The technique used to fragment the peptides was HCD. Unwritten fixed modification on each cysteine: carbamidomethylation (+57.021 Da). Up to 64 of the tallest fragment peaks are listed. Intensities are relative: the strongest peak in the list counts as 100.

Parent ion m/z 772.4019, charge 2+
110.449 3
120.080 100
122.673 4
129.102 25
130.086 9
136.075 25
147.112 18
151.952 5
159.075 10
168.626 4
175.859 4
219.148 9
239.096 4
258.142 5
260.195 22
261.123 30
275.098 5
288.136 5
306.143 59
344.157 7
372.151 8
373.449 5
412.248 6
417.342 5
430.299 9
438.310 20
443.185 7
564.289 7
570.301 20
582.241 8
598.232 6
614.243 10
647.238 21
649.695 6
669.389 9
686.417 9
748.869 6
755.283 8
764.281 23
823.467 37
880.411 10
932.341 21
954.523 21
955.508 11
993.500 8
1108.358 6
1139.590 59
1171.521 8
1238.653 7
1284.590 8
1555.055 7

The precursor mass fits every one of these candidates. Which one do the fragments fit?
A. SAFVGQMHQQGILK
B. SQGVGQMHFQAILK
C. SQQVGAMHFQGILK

SAFVGQMHQQGILK, choice A. Matched b and y ions stand at 13 for A, 4 for B and 6 for C.

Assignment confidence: high
Ions assigned: {"imm(F)": 120.080, "b3": 306.143, "y10": 1139.590, "y7": 823.467, "y1-18": 129.102, "y2": 260.195, "y8": 954.523, "y10^2+": 570.301, "y1": 147.112, "b2": 159.075, "y4": 430.299, "y1-17": 130.086, "y6-17": 669.389, "y6": 686.417, "b11": 1171.521, "b12": 1284.590, "y11": 1238.653, "b3-18": 288.136}